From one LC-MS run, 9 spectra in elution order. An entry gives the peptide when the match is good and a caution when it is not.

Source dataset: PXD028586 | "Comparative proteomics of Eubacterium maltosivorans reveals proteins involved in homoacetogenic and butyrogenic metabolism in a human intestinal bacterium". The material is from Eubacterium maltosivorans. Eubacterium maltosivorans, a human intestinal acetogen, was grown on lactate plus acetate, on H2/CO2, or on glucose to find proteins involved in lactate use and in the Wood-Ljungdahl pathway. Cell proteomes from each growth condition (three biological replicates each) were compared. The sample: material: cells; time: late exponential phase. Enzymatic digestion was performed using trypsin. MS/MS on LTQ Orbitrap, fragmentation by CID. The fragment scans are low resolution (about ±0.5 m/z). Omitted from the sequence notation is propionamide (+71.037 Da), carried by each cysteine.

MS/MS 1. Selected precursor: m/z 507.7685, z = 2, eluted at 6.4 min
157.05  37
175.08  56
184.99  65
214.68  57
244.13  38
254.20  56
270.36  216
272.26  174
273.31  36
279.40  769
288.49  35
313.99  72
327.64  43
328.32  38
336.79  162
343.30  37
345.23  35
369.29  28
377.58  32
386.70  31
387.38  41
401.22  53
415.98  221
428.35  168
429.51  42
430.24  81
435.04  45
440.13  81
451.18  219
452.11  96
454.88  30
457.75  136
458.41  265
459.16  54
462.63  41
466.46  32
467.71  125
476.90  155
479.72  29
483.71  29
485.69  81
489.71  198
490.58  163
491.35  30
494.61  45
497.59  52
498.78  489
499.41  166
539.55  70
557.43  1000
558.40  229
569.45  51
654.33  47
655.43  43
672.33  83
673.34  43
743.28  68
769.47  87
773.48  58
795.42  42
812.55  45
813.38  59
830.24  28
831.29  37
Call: IAGTN(+0.98)ERPR
Estimated probability: 99%
Alternative assignments: none close
Monoisotopic mass: 1013.5254 Da
Bond coverage: 8 of 8
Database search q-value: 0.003
Peak annotations: y1 175.08, y2 272.26, y3 428.35, y4 557.43, y4++ 279.40, y5 672.33, y5++ 336.79, y6 773.48, y7++ 415.98, y8++ 451.18, b4 343.30, b5 458.41, y2-H2O 254.20, y4-H2O++ 270.36, y5-H2O 654.33, b6-H2O 569.45, precursor-H2O++ 498.78, y3 M+1 429.51, y4 M+1 558.40, y5 M+1 673.34

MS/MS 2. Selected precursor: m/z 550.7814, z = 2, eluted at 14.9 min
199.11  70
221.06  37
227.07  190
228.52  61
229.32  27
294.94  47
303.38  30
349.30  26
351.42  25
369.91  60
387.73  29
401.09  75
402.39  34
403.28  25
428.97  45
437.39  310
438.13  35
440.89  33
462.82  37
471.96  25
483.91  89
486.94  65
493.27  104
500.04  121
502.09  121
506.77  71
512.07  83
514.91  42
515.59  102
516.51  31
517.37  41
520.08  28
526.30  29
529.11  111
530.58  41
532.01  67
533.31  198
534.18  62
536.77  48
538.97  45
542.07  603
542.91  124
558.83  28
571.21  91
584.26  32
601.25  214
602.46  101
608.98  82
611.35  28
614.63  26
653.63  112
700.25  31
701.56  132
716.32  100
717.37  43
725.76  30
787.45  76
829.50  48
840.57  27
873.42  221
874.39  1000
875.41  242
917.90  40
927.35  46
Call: LISADPN(+0.98)GANK
Estimated probability: 75%
Alternative assignments: LISADPNGAN(+0.98)K (15%); anything else (10%)
Same sequence; the site is what is uncertain.
Peak annotations under the best match: y6 601.25, y7 716.32, y8 787.45, y9 874.39, y9++ 437.39, b2 227.07, b5 500.04, b9 840.57, y6-NH3 584.26, a2 199.11, precursor-H2O++ 542.07, y7 M+1 717.37, y9 M+1 875.41

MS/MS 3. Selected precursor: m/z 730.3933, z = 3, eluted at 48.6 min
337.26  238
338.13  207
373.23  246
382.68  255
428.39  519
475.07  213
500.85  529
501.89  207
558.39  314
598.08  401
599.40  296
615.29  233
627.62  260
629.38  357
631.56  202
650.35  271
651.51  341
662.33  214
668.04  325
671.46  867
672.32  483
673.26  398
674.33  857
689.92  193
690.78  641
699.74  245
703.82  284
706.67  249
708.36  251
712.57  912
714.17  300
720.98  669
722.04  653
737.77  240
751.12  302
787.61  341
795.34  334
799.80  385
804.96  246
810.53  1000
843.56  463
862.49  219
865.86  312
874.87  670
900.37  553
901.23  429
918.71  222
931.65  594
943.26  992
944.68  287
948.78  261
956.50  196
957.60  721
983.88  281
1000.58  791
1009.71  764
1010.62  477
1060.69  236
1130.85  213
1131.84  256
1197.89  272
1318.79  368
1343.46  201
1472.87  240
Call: AVGVDKGYIGVESNKPNAIEK as its M+1 isotope
Estimated probability: 60%
Alternative assignments: AVGVDKGYIGVESN(+0.98)KPNAIEK (5%); anything else (35%)
The extra dalton could be deamidation or an isotope peak.
Peak annotations under the best match: y6 671.46, y9 1000.58, y11++ 615.29, y17++ 931.65, y19++ 1009.71, y20+++ 706.67, b7 627.62, b18++ 900.37, a7 599.40, y6 M+1 672.32

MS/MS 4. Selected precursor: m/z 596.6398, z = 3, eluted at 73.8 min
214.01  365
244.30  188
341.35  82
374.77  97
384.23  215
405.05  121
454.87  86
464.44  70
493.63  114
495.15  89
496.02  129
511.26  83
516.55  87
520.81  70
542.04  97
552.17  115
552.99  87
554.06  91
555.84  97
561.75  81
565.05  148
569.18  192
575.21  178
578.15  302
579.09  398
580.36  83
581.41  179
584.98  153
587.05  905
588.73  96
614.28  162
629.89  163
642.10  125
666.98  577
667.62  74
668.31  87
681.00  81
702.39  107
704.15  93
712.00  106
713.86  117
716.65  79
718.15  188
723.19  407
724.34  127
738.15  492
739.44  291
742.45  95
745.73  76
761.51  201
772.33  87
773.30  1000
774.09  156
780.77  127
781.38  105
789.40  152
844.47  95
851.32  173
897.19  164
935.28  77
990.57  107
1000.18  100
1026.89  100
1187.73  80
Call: GAIAAAGEVGTVDEWGKR as its M+1 isotope
Estimated probability: 70%
Alternative assignments: anything else (30%)
Peak annotations: y8 990.57, y8++ 496.02, y12++ 666.98, y13++ 702.39, y14++ 738.15, y15++ 773.30, b5 384.23, y6-H2O 772.33, a3 214.01

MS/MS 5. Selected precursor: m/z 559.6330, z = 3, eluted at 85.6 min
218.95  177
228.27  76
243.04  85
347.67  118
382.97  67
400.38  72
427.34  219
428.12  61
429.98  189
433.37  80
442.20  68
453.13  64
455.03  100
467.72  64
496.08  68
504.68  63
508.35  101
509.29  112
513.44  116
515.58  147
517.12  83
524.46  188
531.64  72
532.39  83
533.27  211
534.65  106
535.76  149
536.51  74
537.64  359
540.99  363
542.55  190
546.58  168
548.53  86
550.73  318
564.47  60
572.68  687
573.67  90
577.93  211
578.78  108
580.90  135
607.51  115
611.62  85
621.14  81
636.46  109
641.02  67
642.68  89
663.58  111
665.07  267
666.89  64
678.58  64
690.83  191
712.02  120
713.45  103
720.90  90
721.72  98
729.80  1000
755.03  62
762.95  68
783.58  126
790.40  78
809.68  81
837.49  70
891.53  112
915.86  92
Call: AFENAGARPEIVVFR as its M+1 isotope
Estimated probability: 90%
Alternative assignments: AFEN(+0.98)AGARPEIVVFR (5%)
The extra dalton could be deamidation or an isotope peak.
Monoisotopic mass: 1674.8842 Da
Bond coverage: 4 of 14
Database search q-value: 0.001
Peak annotations under the best match: y8++ 508.35, y10++ 572.68, y12++ 665.07, y13++ 729.80, b2 218.95, b5 533.27

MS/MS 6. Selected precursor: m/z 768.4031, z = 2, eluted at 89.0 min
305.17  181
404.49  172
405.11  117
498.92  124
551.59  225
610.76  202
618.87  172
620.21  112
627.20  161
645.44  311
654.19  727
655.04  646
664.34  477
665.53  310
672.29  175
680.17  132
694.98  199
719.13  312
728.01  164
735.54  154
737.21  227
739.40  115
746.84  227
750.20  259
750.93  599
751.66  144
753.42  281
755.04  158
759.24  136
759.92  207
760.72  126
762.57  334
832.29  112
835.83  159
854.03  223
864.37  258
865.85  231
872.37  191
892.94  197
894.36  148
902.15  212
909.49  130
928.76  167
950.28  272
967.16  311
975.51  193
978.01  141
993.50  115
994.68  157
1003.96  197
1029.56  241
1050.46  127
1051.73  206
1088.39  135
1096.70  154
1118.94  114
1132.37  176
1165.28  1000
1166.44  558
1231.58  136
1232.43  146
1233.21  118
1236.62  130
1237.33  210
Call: EVAAN(+0.98)GESILFVGTK
Estimated probability: 98%
Alternative assignments: none close
Monoisotopic mass: 1534.7879 Da
Bond coverage: 8 of 14
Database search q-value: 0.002
Peak annotations: y3 305.17, y6 664.34, y8 864.37, y9 993.50, y10 1050.46, y11 1165.28, y12 1236.62, y12++ 618.87, b7 672.29, b9 872.37, b11 1132.37, b12 1231.58, y9-H2O 975.51, y13++ or b7-H2O 654.19, y11 M+1 1166.44

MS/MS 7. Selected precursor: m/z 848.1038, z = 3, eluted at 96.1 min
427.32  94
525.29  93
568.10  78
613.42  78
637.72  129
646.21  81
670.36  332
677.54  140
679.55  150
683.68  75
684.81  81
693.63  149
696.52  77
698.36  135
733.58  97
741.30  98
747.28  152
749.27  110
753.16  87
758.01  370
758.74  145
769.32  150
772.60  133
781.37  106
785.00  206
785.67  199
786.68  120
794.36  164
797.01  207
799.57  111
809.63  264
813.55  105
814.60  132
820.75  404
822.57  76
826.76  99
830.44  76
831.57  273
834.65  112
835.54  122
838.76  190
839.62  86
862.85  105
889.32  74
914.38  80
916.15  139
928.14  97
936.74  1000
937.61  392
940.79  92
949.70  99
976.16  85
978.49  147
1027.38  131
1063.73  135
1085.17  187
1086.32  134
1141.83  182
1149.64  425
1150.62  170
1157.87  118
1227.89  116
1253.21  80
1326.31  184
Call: DRNLLHISHEGLELEDPSLEPK as its M+1 isotope
Estimated probability: 99%
Alternative assignments: none close
Monoisotopic mass: 2540.2871 Da
Bond coverage: 8 of 21
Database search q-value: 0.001
Peak annotations: y6 670.36, y8 914.38, y9 1027.38, y14++ 797.01, b6 749.27, b12++ 693.63, b13++ 758.01, b14++ 814.60, b16++ 936.74, b19++ 1085.17, b20++ 1149.64

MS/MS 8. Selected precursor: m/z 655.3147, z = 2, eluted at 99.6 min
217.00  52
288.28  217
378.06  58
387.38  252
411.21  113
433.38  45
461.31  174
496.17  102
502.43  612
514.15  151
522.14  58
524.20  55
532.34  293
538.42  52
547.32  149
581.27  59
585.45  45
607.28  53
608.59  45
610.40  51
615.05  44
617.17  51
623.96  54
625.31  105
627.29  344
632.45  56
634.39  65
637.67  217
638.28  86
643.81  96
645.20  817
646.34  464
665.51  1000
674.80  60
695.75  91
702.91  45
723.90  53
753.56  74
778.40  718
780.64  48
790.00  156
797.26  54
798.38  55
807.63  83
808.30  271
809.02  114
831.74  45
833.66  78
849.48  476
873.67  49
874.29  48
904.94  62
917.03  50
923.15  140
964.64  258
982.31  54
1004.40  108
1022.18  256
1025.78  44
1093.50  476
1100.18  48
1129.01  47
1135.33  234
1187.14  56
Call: SEEDALYDVLR
Estimated probability: 99%
Alternative assignments: none close
Monoisotopic mass: 1308.6198 Da
Bond coverage: 9 of 10
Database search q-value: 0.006
Peak annotations: y2 288.28, y3 387.38, y4 502.43, y5 665.51, y6 778.40, y7 849.48, y8 964.64, y9 1093.50, y9++ 547.32, b2 217.00, b4 461.31, b5 532.34, b6 645.20, b7 808.30, b8 923.15, b9 1022.18, b10 1135.33, b5-H2O 514.15, b6-H2O 627.29, b9-H2O 1004.40

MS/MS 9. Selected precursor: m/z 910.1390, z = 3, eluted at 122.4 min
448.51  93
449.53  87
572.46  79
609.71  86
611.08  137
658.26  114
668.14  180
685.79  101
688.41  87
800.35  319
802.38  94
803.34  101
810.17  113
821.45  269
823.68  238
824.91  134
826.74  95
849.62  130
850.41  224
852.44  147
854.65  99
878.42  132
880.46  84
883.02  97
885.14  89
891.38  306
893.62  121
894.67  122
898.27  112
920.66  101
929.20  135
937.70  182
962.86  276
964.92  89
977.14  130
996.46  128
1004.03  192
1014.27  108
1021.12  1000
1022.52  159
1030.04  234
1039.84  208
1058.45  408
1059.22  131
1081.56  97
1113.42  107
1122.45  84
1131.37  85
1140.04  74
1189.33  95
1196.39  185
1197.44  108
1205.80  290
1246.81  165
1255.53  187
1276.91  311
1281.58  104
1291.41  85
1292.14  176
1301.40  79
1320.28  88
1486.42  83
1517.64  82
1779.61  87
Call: EKFGADTAEGLTVVVQGLGSVGYMVAK as its M+2 isotope
Estimated probability: 80%
Alternative assignments: EKFGADTAEGLTVVVQ(+0.98)GLGSVGYMVAK as its M+1 isotope (5%)
The extra dalton could be deamidation or an isotope peak.
Peak annotations under the best match: y4 448.51, y6 668.14, y8 854.65, y11 1081.56, b15 1517.64, b16++ 823.68, b21++ 1030.04, b22++ 1058.45, b23++ 1140.04, b24++ 1205.80, b25++ 1255.53, b8-H2O 802.38, b8-NH3 803.34, b13-H2O 1301.40, b21-H2O++ 1021.12, b12++ or y5 611.08